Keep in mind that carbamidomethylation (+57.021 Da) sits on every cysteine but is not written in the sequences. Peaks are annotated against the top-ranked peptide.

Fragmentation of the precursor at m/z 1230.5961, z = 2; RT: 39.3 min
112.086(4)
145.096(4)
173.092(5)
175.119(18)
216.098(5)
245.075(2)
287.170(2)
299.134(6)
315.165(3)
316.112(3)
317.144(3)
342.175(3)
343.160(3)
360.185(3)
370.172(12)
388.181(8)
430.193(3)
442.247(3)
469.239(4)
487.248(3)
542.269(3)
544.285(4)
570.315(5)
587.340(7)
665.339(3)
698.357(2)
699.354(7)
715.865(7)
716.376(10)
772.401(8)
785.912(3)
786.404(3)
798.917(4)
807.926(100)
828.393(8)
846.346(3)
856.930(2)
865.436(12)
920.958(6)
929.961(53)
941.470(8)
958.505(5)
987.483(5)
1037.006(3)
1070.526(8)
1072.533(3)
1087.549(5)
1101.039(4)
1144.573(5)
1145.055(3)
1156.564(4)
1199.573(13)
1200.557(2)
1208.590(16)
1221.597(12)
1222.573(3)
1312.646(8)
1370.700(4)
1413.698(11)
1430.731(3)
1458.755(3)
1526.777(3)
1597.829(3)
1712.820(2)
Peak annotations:
y1: 175.12
y4: 587.34
y5: 716.38
y7: 958.51
y8: 1087.55
y11: 1430.73
y11++: 715.87
y12++: 772.40
y13++: 807.93
y14++: 865.44
y15++: 929.96
y16++: 987.48
y17++: 1037.01
y18++: 1072.53
y19++: 1101.04
y20++: 1144.57
b2: 173.09
b4: 317.14
b5: 388.18
b6: 487.25
b9: 846.35
y3-NH3: 442.25
y4-NH3: 570.32
y5-H2O: 698.36
y5-NH3: 699.35
y6-NH3: 828.39
y7-NH3: 941.47
y8-NH3: 1070.53
y9-NH3: 1199.57
y10-NH3: 1312.65
y11-NH3: 1413.70
y12-NH3: 1526.78
y13-NH3: 1597.83
y13-H2O++: 798.92
y14-NH3: 1712.82
y14-NH3++: 856.93
y15-H2O++: 920.96
b4-H2O: 299.13
b5-H2O: 370.17
b6-H2O: 469.24
a2: 145.10
a5: 360.19
prec-H2O++: 1221.60
internal ASG: 216.10
internal DE: 245.08
internal SGAV: 315.17
internal EDA: 316.11
internal GAVD: 343.16
internal EQQR: 542.27
immonium R-NH3: 112.09
Ranked matches:
1. TASGAVDEDALTLEELEEQQRR, probability 99%
Modifications: none; Formula: C100H166N30O42; Monoisotopic mass: 2459.1776 Da; Matched intensity: 88%; Bonds covered: 15 of 21; Neutral mass: 2459.178 Da; Residues the ladder does not order: T1-A2, T12-E14, L16-E17, Q19-R21

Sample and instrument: Recorded for this sample: run type: standard. Fragmentation by HCD. The sample consists of synthetic peptides.